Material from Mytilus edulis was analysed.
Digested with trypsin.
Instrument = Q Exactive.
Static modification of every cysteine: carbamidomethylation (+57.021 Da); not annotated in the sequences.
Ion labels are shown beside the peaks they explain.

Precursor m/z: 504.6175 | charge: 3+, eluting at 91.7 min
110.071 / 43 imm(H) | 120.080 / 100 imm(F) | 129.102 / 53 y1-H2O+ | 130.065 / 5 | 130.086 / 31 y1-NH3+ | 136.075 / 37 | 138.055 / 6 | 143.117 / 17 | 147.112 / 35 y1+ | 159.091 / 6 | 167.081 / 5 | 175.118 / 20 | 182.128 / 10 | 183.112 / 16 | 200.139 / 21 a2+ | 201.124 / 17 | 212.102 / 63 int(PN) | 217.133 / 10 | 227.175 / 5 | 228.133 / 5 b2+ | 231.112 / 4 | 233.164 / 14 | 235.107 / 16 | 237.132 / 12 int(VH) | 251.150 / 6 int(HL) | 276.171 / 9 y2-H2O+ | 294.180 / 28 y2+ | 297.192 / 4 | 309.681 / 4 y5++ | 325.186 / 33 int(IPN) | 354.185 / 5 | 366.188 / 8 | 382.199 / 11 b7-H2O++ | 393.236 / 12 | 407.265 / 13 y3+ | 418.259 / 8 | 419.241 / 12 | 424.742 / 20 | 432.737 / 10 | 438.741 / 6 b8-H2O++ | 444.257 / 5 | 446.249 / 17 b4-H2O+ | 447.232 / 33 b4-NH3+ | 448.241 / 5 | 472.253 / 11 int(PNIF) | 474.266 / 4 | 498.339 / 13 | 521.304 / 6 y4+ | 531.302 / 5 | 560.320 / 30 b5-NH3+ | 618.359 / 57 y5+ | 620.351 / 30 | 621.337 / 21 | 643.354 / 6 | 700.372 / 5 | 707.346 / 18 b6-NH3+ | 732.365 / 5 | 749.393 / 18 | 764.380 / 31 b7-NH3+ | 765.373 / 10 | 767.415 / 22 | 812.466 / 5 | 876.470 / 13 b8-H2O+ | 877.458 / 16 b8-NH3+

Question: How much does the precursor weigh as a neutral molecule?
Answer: Computed: 1510.831 Da. Method: (m/z − 1.00728) × 3.

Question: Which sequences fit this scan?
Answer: QVVHLM[Oxidation]GIPNIFK (prob. 99%)